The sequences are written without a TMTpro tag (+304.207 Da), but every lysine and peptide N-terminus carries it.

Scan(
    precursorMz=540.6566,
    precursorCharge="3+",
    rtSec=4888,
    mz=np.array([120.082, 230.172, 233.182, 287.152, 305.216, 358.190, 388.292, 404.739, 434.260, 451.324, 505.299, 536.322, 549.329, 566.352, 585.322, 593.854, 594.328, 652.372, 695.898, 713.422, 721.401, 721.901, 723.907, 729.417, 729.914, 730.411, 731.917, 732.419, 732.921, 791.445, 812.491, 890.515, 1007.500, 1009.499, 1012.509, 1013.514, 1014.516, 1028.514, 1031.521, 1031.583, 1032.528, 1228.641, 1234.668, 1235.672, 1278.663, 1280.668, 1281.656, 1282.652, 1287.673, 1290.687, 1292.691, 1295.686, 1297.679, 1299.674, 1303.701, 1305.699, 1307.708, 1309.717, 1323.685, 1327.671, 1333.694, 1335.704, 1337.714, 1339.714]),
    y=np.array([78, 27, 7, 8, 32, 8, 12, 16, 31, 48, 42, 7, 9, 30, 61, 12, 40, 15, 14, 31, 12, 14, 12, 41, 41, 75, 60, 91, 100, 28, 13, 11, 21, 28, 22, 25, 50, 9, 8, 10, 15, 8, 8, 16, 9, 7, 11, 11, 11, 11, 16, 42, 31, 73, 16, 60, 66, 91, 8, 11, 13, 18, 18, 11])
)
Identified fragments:
- y1, 451.324
- y2, 566.352
- y3, 713.422
- y4, 812.491
- y7 2+, 593.854
- b1, 434.260
- b2, 505.299
- b3, 652.372
- b4 2+, 404.739
- b7 2+, 585.322
- y2-NH3, 549.329
- b4-NH3, 791.445
- b5-NH3, 890.515
- Imm-F, 120.082
- whole tag, 305.216
Top hit: EAFRVFDK - 0.99
Mods: only the fixed ones
Formula: C63[13C]14H120N14[15N]4O19
Error: +9.3 ppm
Bonds covered: 7 of 7
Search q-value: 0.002
Order taken from the database: none

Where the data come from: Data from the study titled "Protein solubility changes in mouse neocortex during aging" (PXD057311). The material is from Mus musculus. Conditions of this sample: run type: fraction series; material: neocortex; fraction: basic pH fraction 20. The peptides result from digestion with trypsin. Recorded with HCD fragmentation (instrument: Orbitrap Exploris 480).